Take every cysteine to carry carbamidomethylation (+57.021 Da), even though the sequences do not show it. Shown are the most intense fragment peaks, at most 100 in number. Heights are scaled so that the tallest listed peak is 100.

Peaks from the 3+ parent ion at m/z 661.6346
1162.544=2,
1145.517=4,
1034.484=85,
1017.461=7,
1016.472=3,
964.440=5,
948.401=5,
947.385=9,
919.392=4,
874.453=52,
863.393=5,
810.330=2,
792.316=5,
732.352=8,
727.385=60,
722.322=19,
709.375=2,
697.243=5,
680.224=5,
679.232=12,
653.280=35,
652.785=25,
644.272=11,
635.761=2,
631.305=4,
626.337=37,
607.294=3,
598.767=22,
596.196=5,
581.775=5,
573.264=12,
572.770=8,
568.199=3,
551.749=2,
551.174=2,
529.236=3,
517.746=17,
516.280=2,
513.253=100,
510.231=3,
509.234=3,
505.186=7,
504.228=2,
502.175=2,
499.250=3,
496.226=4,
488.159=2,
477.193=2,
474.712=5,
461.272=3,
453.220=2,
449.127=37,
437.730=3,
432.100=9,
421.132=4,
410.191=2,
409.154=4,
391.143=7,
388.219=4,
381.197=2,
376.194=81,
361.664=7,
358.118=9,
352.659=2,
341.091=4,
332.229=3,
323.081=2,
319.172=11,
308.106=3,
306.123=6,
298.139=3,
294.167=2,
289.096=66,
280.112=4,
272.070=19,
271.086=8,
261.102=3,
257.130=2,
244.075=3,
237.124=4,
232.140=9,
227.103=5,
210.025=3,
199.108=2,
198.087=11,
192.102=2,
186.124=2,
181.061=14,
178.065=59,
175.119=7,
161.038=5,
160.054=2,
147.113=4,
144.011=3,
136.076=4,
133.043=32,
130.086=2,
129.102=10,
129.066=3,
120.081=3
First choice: RHSPEDPEATMTDQGPSK
Posterior probability: 0.90
Modifications: none | Chemical formula: C80H127N25O32S | Calculated monoisotopic mass: 1981.8800 Da | Taxon: Homo sapiens | Order taken from the database: R1-H2, P4-E5, G15-S17
Peak labels: y1-18 129.102; y1-17 130.086; y1 147.113; b2 294.167; b6-18^2 352.659; b6^2 361.664; b3 381.197; y4 388.219; b7^2 410.191; b8^2 474.712; y5-17 499.250; y10-18^2 509.234; b9^2 510.231; y5 516.280; b10-18^2 551.749; b5 607.294; y6 631.305; b6 722.322; y7 732.352; y8 863.393; y9 964.440; y10-18 1017.461

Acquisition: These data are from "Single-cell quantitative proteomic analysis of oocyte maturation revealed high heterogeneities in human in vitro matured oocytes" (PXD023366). Taxonomy: Homo sapiens. Recorded for this sample: material: oocyte (single cell); time: germinal vesicle stage; treatment: none (immature). Peptides were produced with trypsin as the protease. Data were collected with HCD fragmentation on Q Exactive HF.